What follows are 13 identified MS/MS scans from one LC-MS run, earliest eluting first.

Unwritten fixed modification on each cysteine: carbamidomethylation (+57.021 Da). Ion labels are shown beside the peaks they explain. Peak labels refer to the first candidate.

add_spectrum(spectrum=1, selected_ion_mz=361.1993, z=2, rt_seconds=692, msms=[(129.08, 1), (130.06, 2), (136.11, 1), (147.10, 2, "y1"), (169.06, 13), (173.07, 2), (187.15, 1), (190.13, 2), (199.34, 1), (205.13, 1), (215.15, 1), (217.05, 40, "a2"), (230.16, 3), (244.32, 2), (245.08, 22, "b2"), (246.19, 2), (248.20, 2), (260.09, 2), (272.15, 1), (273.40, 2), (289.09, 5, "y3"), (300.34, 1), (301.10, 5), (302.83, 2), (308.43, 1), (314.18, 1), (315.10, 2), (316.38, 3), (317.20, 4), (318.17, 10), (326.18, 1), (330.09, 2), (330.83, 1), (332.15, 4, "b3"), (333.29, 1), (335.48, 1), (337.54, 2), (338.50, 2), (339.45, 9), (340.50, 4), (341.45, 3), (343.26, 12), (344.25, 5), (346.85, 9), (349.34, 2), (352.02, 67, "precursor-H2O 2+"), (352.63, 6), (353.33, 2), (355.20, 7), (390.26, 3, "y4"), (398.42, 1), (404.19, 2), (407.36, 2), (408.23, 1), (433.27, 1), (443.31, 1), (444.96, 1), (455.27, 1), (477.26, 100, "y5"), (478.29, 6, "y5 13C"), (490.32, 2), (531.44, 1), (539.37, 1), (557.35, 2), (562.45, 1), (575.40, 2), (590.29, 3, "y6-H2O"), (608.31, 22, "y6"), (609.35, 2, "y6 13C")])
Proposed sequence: IMSTAAK
Probability: 0.95
Competing matches: nothing close
Calculated mass: 720.3840 Da; Precursor mass error: +0.0 ppm; Share of listed intensity explained: 63%; Bond coverage: 5 of 6; From protein: Putative aldehyde dehydrogenase DhaS (dhaS, O34660); Neutral mass: 720.384 Da; Stretches of unproven order: none

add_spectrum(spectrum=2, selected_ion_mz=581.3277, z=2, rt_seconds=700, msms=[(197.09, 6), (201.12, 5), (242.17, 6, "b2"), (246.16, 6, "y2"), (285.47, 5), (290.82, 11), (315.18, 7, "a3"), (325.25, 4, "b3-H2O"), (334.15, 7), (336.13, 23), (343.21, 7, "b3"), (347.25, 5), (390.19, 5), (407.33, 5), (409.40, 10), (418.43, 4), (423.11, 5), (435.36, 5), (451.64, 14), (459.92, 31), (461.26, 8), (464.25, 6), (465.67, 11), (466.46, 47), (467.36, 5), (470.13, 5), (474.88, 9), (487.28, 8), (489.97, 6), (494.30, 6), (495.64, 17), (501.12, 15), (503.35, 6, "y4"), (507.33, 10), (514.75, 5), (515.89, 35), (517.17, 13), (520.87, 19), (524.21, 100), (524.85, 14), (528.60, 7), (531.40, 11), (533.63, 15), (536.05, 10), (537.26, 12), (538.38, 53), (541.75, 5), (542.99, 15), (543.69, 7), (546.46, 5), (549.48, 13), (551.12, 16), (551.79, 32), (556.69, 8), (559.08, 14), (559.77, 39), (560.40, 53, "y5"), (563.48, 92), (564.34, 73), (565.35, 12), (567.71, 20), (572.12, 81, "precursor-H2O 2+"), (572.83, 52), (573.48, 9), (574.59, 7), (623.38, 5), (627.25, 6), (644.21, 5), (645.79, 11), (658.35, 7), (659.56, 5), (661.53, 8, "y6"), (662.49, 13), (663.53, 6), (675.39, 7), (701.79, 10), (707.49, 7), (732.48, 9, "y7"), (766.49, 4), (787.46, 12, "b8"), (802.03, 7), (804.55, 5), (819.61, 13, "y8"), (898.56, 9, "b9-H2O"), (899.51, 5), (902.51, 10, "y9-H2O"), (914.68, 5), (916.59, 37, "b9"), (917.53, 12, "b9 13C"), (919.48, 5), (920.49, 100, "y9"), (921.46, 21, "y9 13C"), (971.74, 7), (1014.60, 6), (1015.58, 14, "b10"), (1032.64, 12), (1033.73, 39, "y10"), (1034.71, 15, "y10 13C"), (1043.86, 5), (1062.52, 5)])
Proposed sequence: KITSATGQEVK
Probability: 0.99
Competing matches: nothing close
Calculated mass: 1160.6401 Da; Precursor mass error: +0.6 ppm; Share of listed intensity explained: 29%; Bond coverage: 10 of 10; From protein: Swarming motility protein SwrC (swrC, O31501); Neutral mass: 1160.641 Da; Stretches of unproven order: none

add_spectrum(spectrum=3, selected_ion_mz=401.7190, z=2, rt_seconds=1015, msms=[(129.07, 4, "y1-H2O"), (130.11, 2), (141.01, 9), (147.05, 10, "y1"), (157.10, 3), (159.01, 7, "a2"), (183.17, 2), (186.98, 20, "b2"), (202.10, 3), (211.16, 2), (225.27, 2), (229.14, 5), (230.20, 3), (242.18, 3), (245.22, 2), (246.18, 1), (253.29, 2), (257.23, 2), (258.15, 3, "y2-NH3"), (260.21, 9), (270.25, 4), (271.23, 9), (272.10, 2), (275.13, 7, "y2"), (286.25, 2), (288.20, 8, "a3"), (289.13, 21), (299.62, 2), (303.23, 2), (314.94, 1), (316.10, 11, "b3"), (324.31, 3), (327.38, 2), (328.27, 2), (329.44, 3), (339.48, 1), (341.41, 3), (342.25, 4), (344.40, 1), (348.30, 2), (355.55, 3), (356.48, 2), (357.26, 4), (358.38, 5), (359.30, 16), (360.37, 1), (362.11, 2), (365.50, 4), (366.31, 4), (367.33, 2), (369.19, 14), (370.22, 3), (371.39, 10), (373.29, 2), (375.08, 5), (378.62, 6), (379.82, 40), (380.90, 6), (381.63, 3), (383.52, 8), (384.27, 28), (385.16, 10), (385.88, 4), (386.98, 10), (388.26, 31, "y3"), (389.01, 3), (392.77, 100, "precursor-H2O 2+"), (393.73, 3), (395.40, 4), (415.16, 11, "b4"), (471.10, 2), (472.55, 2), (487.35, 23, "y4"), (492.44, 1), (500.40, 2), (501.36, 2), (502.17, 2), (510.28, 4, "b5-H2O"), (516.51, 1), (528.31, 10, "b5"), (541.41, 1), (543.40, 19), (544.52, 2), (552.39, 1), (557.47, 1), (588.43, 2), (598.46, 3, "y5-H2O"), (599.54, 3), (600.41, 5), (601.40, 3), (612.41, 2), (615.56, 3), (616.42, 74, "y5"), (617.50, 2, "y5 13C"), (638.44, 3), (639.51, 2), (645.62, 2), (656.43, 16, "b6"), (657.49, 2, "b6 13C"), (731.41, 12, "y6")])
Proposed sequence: ADEVLQK
Probability: 0.98
Competing matches: nothing close
Calculated mass: 801.4232 Da; Precursor mass error: +0.3 ppm; Share of listed intensity explained: 49%; Bond coverage: 6 of 6; From protein: NADH dehydrogenase (ahpF, P42974); Neutral mass: 801.423 Da; Stretches of unproven order: none

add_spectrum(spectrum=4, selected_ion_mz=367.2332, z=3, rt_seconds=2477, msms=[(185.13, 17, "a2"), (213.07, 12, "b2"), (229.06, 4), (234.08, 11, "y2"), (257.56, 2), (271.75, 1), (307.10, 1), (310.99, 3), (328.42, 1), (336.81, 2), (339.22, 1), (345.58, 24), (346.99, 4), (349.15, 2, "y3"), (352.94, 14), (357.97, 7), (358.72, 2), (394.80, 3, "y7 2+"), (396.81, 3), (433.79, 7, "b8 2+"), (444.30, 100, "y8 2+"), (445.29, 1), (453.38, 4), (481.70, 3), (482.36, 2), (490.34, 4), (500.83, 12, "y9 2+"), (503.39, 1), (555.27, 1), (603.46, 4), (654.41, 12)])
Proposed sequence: VIVLRAVDSK
Probability: 0.99
Competing matches: nothing close
Calculated mass: 1098.6761 Da; Precursor mass error: +1.5 ppm; Share of listed intensity explained: 61%; Bond coverage: 5 of 9; From protein: Protein translocase subunit SecA (secA, P28366); Neutral mass: 1098.678 Da; Stretches of unproven order: L4-V7, S9-K10

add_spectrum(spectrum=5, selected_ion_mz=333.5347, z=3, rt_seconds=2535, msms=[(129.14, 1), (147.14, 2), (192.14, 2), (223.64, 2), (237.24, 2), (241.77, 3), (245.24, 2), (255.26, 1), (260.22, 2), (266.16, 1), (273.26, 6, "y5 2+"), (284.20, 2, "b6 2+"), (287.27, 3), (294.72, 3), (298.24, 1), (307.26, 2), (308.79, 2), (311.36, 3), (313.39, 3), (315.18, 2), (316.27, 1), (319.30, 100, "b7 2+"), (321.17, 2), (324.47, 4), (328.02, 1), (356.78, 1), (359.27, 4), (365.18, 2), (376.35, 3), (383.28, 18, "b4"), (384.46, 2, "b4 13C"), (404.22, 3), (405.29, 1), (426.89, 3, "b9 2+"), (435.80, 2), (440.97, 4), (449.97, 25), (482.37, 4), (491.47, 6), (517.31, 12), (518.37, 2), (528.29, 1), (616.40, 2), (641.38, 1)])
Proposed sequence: [Gln->pyro-Glu]-QSAIAIATLK
Probability: 0.90
Competing matches: nothing close
Calculated mass: 997.5808 Da; Precursor mass error: +1.5 ppm; Share of listed intensity explained: 53%; Bond coverage: 5 of 9; From protein: Transcriptional regulator ManR (manR, O31644); Neutral mass: 997.582 Da; Stretches of unproven order: Q1-I4, T8-L9

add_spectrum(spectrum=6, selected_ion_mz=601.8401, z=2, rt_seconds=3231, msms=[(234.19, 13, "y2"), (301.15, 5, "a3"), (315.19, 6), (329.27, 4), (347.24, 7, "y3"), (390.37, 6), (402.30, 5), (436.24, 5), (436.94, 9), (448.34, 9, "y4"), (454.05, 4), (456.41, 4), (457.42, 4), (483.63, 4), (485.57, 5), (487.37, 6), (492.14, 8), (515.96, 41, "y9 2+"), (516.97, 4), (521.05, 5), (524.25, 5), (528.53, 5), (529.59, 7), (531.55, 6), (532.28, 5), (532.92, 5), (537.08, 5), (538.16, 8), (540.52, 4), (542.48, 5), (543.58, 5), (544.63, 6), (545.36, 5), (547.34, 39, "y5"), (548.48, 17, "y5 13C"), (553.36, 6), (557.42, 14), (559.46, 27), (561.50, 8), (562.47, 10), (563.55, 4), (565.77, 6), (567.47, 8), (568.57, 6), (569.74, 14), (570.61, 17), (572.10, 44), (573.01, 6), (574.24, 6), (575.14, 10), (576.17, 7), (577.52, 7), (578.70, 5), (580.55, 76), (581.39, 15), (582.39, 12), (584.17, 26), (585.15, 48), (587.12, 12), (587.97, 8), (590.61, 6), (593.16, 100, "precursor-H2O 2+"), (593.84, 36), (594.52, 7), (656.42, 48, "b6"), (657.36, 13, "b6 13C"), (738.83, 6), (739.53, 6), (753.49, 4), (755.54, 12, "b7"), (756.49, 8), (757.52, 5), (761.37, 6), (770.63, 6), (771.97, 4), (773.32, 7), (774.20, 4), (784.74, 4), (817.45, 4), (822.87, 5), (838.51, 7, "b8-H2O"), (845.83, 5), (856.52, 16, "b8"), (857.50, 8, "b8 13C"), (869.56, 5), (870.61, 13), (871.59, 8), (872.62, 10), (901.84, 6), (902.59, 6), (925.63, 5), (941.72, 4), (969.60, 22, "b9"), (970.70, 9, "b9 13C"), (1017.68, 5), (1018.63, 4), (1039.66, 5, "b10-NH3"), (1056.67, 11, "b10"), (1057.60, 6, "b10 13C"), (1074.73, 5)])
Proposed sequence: GDRIVDVTLSK
Probability: 0.99
Competing matches: nothing close
Calculated mass: 1201.6667 Da; Precursor mass error: -0.8 ppm; Share of listed intensity explained: 34%; Bond coverage: 6 of 10; From protein: Porphobilinogen deaminase (hemC, P16616); Neutral mass: 1201.666 Da; Stretches of unproven order: G1-D2, R3-D6

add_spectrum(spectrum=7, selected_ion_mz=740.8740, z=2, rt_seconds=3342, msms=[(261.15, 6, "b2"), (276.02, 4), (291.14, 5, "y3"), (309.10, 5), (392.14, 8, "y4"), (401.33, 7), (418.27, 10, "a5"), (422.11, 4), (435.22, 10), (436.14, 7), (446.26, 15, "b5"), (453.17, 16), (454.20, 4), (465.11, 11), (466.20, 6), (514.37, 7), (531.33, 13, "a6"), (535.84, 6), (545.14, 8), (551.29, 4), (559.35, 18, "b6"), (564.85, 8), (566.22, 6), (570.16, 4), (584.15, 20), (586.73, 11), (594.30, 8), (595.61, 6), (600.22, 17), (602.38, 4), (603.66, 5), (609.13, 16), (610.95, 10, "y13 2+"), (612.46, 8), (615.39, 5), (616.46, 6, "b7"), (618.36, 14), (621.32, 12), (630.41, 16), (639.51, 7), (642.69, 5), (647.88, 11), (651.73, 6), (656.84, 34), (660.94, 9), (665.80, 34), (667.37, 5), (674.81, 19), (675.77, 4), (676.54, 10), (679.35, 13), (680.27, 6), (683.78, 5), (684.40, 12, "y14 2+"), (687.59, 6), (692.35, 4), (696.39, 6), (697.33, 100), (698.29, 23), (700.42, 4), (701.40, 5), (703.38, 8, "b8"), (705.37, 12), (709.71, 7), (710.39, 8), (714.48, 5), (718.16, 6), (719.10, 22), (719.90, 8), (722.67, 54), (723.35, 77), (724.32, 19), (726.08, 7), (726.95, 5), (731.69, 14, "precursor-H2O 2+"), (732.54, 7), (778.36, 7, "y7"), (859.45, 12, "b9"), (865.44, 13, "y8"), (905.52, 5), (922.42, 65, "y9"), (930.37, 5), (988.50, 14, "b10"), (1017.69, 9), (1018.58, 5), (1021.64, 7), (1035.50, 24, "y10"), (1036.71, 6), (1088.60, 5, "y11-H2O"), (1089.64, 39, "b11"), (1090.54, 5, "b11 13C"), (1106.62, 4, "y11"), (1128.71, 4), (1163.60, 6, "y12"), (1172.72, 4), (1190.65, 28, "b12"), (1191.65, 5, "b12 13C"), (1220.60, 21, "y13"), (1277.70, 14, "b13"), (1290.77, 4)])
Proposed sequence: IFGGALGSRETTSAN
Probability: 0.99
Competing matches: nothing close
Calculated mass: 1479.7318 Da; Precursor mass error: +1.1 ppm; Share of listed intensity explained: 31%; Bond coverage: 13 of 14; From protein: Probable L-serine dehydratase, alpha chain (sdaAA, O34607); Neutral mass: 1479.733 Da; Stretches of unproven order: A14-N15

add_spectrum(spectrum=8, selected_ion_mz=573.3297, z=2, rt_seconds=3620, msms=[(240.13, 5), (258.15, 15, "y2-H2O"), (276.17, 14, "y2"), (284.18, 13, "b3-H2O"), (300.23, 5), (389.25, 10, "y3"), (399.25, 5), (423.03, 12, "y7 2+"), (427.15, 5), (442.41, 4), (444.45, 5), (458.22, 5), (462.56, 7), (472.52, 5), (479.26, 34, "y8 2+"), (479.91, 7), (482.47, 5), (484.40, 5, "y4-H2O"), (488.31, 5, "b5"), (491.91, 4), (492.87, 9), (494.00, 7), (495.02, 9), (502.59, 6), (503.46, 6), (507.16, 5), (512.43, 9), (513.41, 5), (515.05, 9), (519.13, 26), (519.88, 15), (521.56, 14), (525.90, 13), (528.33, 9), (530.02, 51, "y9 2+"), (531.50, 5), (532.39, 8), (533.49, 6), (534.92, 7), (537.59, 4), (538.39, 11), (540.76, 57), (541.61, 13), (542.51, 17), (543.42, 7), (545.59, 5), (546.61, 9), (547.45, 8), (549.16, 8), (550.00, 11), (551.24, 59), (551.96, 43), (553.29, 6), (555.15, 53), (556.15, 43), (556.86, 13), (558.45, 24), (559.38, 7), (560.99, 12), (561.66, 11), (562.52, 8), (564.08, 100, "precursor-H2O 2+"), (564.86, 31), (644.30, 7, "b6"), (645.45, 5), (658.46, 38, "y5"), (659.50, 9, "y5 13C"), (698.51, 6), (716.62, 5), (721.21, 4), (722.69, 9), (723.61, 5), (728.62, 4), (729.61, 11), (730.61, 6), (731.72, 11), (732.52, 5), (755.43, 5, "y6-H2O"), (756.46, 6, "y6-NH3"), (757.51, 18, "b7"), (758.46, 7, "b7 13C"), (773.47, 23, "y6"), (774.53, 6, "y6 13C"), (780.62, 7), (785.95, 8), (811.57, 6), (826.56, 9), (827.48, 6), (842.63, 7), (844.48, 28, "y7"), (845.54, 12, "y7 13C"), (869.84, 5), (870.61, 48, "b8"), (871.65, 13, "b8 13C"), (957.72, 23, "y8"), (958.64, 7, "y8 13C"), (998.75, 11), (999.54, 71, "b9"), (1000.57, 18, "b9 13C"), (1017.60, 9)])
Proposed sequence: STLADRILEK
Probability: 0.99
Competing matches: nothing close
Calculated mass: 1144.6452 Da; Precursor mass error: -0.3 ppm; Share of listed intensity explained: 42%; Bond coverage: 9 of 9; From protein: Elongation factor 4 (lepA, P37949); Neutral mass: 1144.645 Da; Stretches of unproven order: none

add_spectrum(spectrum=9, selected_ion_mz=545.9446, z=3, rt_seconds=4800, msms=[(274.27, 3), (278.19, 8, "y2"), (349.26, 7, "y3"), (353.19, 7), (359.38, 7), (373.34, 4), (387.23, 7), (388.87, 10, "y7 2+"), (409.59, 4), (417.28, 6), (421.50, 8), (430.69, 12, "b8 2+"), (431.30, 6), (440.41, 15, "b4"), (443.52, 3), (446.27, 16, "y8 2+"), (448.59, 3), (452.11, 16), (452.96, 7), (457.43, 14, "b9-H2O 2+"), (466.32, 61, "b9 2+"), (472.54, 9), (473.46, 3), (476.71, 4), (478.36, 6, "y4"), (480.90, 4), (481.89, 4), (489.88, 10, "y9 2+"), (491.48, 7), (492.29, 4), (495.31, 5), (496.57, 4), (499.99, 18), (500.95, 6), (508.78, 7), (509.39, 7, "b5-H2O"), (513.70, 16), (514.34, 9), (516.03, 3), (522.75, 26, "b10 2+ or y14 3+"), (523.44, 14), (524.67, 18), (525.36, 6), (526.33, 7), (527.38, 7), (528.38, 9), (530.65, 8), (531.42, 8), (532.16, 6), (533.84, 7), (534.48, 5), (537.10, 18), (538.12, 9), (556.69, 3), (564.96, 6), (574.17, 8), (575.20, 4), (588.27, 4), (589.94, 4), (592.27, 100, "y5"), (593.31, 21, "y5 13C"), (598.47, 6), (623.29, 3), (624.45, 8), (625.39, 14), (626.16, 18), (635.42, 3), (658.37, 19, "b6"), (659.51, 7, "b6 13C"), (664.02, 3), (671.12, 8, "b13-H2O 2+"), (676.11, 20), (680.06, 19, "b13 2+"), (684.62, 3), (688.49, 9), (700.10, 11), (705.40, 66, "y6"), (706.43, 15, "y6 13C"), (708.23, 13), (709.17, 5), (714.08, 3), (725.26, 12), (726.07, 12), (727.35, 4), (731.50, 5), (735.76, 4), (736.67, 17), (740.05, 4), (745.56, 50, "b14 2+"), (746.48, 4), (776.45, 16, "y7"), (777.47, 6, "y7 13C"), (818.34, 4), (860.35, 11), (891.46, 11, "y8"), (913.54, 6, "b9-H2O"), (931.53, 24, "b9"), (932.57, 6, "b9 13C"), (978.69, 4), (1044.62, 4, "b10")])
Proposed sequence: ARVISMSDAINEAMK
Probability: 0.99
Competing matches: nothing close
Calculated mass: 1634.8120 Da; Precursor mass error: -0.0 ppm; Share of listed intensity explained: 51%; Bond coverage: 10 of 14; From protein: Acetoin:2,6-dichlorophenolindophenol oxidoreductase subunit beta (acoB, O34591); Neutral mass: 1634.812 Da; Stretches of unproven order: A1-I4, S5-M6

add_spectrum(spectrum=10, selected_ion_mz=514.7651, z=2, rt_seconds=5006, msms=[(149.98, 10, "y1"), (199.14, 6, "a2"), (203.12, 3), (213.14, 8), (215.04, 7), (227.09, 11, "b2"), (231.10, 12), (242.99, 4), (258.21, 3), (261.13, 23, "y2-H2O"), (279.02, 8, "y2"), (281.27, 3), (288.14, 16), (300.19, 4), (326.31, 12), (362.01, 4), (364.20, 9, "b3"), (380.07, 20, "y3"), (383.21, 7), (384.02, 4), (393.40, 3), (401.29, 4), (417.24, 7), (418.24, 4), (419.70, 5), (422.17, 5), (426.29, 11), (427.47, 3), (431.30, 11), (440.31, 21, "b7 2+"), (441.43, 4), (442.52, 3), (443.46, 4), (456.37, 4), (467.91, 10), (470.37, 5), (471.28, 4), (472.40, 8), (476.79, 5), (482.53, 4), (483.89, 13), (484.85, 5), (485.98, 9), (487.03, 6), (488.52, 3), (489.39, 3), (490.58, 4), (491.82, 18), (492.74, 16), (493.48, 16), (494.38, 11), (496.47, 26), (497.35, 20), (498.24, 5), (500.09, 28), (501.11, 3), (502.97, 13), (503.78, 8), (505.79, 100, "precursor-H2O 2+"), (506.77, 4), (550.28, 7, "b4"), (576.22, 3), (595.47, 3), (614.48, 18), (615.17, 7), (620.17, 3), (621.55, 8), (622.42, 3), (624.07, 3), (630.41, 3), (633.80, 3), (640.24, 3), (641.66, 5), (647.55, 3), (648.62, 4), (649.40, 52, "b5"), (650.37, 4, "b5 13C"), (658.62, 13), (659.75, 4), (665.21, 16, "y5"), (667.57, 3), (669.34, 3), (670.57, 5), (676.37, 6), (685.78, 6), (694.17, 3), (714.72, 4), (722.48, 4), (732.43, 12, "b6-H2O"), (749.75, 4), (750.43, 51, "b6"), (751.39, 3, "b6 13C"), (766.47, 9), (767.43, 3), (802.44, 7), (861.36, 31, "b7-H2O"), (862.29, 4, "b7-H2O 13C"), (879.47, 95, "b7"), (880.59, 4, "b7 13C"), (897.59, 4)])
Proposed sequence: IIHWVTEM
Probability: 0.99
Competing matches: nothing close
Calculated mass: 1027.5161 Da; Precursor mass error: -0.4 ppm; Share of listed intensity explained: 47%; Bond coverage: 6 of 7; From protein: Uncharacterized protein YueH (yueH, O32093); Neutral mass: 1027.516 Da; Stretches of unproven order: none

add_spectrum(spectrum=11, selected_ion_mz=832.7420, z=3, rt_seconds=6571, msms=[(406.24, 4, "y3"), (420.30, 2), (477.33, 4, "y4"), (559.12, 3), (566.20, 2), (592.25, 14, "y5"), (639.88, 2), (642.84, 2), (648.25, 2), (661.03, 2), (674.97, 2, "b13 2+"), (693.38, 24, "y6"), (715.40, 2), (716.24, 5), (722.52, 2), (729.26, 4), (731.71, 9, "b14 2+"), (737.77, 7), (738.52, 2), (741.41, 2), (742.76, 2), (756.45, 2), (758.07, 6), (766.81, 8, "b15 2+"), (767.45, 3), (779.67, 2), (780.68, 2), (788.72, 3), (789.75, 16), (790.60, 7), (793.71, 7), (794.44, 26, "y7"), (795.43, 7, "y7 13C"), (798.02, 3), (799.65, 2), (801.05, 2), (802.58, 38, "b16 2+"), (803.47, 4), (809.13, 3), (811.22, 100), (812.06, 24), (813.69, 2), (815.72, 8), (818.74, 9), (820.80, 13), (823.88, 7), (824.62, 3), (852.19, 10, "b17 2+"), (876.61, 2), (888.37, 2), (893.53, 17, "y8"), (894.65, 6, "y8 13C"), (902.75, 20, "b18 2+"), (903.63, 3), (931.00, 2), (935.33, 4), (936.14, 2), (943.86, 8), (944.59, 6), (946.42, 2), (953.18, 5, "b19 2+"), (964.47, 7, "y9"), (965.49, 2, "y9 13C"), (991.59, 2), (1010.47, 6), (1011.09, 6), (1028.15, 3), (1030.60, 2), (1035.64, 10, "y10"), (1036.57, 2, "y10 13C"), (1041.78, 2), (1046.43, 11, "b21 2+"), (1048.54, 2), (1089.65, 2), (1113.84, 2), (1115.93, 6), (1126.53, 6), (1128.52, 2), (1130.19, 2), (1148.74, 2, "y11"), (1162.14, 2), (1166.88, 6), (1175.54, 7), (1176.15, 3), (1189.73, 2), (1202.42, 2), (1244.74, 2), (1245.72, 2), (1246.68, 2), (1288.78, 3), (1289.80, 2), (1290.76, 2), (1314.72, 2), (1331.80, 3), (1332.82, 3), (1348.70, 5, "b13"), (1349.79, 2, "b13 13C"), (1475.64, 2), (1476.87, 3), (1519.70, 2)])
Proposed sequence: KGEVSGPTAWDGYIAAVTTDACVK
Probability: 0.99
Competing matches: nothing close
Calculated mass: 2495.2002 Da; Precursor mass error: +1.6 ppm; Share of listed intensity explained: 37%; Bond coverage: 9 of 23; From protein: Inositol 2-dehydrogenase/D-chiro-inositol 3-dehydrogenase (iolG, P26935); Neutral mass: 2495.204 Da; Stretches of unproven order: K1-Y13, C22-K24

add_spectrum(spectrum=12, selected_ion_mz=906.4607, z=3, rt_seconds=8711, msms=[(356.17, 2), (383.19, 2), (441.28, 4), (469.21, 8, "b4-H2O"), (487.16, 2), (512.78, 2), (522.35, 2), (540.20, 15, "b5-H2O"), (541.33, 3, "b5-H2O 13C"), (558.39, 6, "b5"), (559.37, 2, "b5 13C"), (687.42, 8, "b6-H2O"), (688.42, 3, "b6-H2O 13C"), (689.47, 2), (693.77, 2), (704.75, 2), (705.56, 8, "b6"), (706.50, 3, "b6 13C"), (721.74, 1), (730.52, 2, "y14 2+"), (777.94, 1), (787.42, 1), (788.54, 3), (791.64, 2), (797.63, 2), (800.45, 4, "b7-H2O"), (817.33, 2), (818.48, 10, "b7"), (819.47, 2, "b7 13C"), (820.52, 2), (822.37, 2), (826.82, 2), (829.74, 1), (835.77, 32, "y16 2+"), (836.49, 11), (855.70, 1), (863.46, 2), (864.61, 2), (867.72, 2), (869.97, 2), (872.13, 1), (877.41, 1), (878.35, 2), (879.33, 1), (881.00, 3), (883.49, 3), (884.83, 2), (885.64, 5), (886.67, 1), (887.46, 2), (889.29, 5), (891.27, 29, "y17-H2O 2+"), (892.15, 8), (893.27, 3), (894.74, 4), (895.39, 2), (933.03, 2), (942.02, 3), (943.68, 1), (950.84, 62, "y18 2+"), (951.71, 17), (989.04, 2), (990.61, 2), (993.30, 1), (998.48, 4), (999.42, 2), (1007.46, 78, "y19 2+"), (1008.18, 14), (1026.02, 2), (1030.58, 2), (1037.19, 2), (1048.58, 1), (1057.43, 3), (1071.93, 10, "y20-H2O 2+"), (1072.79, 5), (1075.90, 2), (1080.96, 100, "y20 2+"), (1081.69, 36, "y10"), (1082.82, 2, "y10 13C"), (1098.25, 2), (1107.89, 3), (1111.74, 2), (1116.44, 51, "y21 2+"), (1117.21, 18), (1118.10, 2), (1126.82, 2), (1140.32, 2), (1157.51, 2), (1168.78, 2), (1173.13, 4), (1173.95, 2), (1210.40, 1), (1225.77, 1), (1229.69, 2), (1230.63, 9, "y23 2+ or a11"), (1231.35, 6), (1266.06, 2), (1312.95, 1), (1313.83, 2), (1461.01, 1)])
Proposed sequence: EEDLAFLTEPIFSGSGLNDVSIHVK
Probability: 0.99
Competing matches: nothing close
Calculated mass: 2716.3596 Da; Precursor mass error: +0.3 ppm; Share of listed intensity explained: 68%; Bond coverage: 7 of 24; From protein: Surfactin synthase subunit 1 (srfAA, P27206); Neutral mass: 2716.360 Da; Stretches of unproven order: E1-L4, T8-E9, P10-I11, F12-S15, G16-K25

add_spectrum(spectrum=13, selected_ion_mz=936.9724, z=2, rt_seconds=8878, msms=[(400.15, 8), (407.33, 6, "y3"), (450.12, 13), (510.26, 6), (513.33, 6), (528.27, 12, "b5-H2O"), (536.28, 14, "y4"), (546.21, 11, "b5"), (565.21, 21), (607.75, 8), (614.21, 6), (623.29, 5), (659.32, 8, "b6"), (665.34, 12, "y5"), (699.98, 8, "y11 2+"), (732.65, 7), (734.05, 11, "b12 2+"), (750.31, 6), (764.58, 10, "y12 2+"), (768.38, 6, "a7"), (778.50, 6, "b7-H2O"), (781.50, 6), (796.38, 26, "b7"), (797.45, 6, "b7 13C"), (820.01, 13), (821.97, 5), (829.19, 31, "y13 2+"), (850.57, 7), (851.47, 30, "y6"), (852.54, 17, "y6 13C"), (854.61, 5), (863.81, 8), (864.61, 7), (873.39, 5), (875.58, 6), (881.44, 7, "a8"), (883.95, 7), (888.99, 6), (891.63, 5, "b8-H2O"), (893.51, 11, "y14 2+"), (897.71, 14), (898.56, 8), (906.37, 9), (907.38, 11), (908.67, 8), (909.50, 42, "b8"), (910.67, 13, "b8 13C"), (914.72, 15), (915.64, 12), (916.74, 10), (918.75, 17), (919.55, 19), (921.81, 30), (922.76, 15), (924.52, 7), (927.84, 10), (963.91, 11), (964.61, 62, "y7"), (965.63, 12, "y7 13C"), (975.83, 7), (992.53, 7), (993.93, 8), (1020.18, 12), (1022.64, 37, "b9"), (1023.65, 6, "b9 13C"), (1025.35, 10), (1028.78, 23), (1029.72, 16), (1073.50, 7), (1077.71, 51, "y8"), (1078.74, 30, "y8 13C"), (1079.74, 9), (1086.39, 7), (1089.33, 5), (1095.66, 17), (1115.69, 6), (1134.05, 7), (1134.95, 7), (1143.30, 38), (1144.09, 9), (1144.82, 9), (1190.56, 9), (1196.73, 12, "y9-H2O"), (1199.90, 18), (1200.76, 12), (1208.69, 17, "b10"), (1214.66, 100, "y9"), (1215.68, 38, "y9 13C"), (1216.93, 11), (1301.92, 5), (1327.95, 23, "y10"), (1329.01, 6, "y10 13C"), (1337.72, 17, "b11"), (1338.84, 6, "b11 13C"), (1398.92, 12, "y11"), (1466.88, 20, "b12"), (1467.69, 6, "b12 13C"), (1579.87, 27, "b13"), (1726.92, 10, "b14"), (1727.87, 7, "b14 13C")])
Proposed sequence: SEEEAIHLLWEEIFK
Probability: 0.99
Competing matches: nothing close
Calculated mass: 1871.9305 Da; Precursor mass error: -0.2 ppm; Share of listed intensity explained: 56%; Bond coverage: 14 of 14; From protein: Aminopeptidase AmpS (ampS, P39762); Neutral mass: 1871.930 Da; Stretches of unproven order: none

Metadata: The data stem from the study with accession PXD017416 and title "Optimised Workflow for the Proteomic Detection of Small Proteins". The sample comes from Bacillus subtilis subsp. subtilis str. 168. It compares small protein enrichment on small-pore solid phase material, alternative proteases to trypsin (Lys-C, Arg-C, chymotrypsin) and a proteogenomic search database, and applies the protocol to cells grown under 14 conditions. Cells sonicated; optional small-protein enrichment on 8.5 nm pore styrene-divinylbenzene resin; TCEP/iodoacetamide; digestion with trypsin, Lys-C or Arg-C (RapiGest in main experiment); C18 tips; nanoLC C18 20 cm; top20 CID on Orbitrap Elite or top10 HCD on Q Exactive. The sample: strain: 168 trp+; material: cells; extract: Lys-C digest; method: LTQ Orbitrap Elite, CID. Proteins were proteolysed with trypsin. Fragmentation type: CID. Fragments were measured at unit resolution, so match them within 0.5 m/z.